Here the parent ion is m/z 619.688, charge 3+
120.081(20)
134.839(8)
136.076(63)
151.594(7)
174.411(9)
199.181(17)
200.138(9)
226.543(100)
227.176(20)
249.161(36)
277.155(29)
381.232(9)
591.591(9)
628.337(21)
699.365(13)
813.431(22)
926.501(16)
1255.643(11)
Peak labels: 136.076 [imm(Y)] | 199.181 [internal II-CO] | 227.176 [internal II] | 249.161 [a2] | 277.155 [b2] | 628.337 [y6] | 699.365 [y7] | 813.431 [y8] | 926.501 [y9] | 1255.643 [y12]
Match: YIILVSELLNASSHAVK
Confidence in the match: 90%
Mods: none
Chemical formula: C85H141N21O25
Theoretical neutral mass: 1856.0407 Da
Share of listed intensity explained: 59%
Bonds covered: 6 of 16
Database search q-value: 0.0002

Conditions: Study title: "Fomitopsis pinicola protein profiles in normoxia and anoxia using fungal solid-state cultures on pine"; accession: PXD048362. Origin (species): Fomitopsis pinicola. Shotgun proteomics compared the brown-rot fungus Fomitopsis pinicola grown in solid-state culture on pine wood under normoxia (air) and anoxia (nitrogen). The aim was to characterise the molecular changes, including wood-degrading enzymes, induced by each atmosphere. The proteins underwent trypsin digestion. The measurements were made on Orbitrap Exploris 480.